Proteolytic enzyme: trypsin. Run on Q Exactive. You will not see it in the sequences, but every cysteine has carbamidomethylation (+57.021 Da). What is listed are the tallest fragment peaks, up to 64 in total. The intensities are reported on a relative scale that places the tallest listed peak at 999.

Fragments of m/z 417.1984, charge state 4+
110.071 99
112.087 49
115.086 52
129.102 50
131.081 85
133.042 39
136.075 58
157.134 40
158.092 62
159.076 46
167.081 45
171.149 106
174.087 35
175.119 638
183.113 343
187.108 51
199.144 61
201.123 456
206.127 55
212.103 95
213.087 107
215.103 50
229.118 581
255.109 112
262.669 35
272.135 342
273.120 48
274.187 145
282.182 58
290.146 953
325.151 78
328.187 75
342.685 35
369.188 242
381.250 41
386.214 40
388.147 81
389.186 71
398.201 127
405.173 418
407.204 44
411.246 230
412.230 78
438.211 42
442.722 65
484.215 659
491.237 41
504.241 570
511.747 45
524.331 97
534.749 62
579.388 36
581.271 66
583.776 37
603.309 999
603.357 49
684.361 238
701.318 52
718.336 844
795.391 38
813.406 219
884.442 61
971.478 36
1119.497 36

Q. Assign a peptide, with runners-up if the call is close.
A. RDPDPNSAECLHVR
Match probability: 0.99

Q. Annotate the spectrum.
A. 484.215 -> b(4), 175.119 -> y(1), 272.135 -> b(2), 369.188 -> b(3), 684.361 -> y(5), 411.246 -> y(3), 813.406 -> y(6), 274.187 -> y(2), 398.201 -> y(6)-H2O++, 255.109 -> b(2)-NH3, 110.071 -> H immonium, 524.331 -> y(4), 581.271 -> b(5), 442.722 -> y(7)++, 534.749 -> y(9)-NH3++, 158.092 -> y(1)-NH3, 884.442 -> y(7), 206.127 -> y(3)++, 112.087 -> R-NH3 immonium, 273.120 -> internal NSA, 407.204 -> y(6)++, 133.042 -> C(cam) immonium, 795.391 -> y(6)-H2O, 971.478 -> y(8), 342.685 -> y(5)++, 262.669 -> y(4)++

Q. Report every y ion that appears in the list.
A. y1, y2, y3, y4, y5, y6, y7 and y8.

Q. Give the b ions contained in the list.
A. b2, b3, b4 and b5.